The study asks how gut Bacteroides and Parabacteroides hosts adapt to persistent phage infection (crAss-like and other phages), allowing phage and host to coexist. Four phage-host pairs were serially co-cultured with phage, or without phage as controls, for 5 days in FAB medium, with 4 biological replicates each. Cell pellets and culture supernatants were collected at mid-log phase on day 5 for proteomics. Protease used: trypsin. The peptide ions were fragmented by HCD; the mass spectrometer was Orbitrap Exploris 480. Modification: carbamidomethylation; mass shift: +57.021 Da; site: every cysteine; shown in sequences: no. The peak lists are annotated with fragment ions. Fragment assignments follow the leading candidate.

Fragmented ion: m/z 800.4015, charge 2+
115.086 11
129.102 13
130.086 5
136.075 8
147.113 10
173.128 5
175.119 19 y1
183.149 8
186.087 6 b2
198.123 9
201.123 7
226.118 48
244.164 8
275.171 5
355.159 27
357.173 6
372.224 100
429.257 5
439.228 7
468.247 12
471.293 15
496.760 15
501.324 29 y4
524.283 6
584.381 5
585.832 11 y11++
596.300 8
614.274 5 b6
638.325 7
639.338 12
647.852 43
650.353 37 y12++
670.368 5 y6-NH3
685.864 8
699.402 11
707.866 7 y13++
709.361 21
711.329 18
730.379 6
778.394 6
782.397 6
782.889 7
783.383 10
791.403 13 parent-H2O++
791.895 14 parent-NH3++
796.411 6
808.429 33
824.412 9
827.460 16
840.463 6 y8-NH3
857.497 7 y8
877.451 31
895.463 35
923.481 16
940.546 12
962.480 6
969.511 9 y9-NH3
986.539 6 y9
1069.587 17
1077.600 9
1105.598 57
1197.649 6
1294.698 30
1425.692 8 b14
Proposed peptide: GQDEAIEAVADAVRR, probability 0.99
PTMs: none; Bond coverage: 7 of 14; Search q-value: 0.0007; Termini: one end was not made by the enzyme; Order not shown by the fragments: G1-Q2, A5-I6, A8-D11, A12-R14